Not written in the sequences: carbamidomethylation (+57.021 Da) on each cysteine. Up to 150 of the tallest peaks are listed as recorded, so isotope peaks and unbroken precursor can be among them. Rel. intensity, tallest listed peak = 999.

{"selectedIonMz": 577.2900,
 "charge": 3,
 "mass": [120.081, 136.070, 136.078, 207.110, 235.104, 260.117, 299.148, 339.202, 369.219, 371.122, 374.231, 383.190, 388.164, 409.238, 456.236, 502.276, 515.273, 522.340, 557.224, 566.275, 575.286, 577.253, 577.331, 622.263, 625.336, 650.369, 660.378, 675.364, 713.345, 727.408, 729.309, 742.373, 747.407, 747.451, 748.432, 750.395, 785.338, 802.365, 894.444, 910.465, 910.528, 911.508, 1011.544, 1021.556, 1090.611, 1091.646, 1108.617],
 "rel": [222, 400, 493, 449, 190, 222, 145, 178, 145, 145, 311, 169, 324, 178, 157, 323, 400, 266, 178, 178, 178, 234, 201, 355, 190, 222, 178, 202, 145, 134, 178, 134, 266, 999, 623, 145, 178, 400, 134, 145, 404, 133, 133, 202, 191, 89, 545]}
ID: AYSNWPTYPQLYVK [good, 90%]
PTMs: none
Formula: C84H116N18O22
Theoretical neutral mass: 1728.8512 Da
Precursor mass error: -1.7 ppm
Cleavages seen: 5 of 13
Protein: Glutaredoxin-3 (GLRX3, O76003)
Location: 295-308
Species: Homo sapiens
Precursor neutral mass: 1728.848 Da
What each peak is: 409.24 y3 | 747.45 y6 | 374.23 y6++ | 1011.54 y8 | 1108.62 y9 | 235.10 b2 | 622.26 b5 | 1090.61 y9-H2O | 802.37 b7-H2O | 207.11 a2 | 339.20 int(PQL) | 388.16 int(SNW) | 136.08 Imm-Y

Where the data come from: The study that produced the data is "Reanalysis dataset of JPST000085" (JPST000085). Taxonomy: Homo sapiens. The sample: strain: 585A1 induced pluripotent stem cell line; material: cells. Digested with trypsin. Spectra were acquired on TripleTOF 5600.